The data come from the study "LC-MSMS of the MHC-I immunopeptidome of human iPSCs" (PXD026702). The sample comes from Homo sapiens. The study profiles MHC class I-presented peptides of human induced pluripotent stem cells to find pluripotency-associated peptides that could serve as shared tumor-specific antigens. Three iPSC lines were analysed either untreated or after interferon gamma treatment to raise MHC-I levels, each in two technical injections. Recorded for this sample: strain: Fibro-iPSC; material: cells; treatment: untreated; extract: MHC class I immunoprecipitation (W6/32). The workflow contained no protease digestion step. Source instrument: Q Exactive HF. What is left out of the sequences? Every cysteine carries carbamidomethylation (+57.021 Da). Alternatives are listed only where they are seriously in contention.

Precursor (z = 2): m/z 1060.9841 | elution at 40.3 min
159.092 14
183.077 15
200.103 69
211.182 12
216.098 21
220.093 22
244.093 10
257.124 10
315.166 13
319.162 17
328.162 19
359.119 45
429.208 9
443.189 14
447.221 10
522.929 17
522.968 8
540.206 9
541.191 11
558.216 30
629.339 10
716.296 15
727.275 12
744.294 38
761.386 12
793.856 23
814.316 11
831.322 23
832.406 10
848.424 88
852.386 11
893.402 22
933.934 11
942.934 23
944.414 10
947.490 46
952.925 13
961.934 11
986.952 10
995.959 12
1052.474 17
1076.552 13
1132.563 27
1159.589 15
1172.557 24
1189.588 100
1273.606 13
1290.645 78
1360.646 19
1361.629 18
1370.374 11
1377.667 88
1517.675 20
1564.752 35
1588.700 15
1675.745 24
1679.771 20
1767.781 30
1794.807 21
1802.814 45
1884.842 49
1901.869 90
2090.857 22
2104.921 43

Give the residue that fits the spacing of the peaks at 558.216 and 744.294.
It works out to 186.078, which fits tryptophan (W) (residue mass 186.079).

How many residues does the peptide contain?
20 residues long.

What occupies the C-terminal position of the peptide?
Asparagine (N).

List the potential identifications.
AQQDDWSTGGQVSRASQVSN
ID confidence: 99%

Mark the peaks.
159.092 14 Imm-W
183.077 15 b2-NH3
200.103 69 b2
211.182 12 n/a
216.098 21 int SQ
220.093 22 y2
244.093 10 int QD
257.124 10 int QQ
315.166 13 int QVS
319.162 17 y3
328.162 19 b3
359.119 45 int QDD
429.208 9 y4-H2O
443.189 14 b4
447.221 10 y4
522.929 17 n/a
522.968 8 n/a
540.206 9 b5-H2O
541.191 11 b5-NH3
558.216 30 b5
629.339 10 n/a
716.296 15 a6
727.275 12 b6-NH3
744.294 38 b6
761.386 12 y7
793.856 23 n/a
814.316 11 n/a
831.322 23 b7
832.406 10 n/a
848.424 88 y8
852.386 11 n/a
893.402 22 b17-NH3^2
933.934 11 n/a
942.934 23 b18-NH3^2
944.414 10 n/a
947.490 46 y9
952.925 13 y18-NH3^2
961.934 11 n/a
986.952 10 n/a
995.959 12 n/a
1052.474 17 parent-NH3^2
1076.552 13 n/a
1132.563 27 y11
1159.589 15 n/a
1172.557 24 y12-NH3
1189.588 100 y12
1273.606 13 y13-NH3
1290.645 78 y13
1360.646 19 y14-NH3
1361.629 18 n/a
1370.374 11 n/a
1377.667 88 y14
1517.675 20 n/a
1564.752 35 n/a
1588.700 15 n/a
1675.745 24 n/a
1679.771 20 n/a
1767.781 30 n/a
1794.807 21 n/a
1802.814 45 b17
1884.842 49 b18-NH3
1901.869 90 b18
2090.857 22 n/a
2104.921 43 n/a